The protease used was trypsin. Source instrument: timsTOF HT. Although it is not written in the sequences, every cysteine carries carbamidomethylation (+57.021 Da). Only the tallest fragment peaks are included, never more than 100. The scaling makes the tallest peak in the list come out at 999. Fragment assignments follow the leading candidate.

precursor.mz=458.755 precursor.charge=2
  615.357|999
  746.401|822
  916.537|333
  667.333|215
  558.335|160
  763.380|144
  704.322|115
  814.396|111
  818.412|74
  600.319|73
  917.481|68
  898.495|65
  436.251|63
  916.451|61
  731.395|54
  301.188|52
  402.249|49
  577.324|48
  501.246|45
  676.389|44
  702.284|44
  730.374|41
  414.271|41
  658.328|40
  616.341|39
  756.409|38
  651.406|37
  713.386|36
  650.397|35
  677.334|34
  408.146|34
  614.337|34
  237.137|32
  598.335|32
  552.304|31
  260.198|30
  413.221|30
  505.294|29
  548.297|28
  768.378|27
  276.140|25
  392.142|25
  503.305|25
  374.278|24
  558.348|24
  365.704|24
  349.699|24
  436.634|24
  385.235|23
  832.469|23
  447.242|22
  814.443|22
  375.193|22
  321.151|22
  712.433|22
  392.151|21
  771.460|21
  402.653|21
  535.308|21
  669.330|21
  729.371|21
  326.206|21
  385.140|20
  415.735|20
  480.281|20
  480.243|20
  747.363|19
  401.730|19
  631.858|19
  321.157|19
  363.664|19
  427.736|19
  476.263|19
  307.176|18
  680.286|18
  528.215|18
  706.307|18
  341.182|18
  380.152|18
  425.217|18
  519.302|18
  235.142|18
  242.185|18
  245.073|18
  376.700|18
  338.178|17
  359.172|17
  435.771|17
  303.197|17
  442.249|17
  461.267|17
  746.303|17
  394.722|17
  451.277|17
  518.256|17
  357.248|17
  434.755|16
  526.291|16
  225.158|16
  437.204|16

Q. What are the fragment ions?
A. 359.172: b(4) | 402.249: y(3) | 442.249: y(4)-NH3 | 558.335: y(5) | 598.335: y(6)-NH3 | 615.357: y(6) | 729.371: y(7)-NH3 | 746.401: y(7)

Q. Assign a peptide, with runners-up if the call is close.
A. GIMGVGINR 90%

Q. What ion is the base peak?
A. For m/z 615.357, the assignment is y(6): the last 6 residues (GVGINR), charge 1+.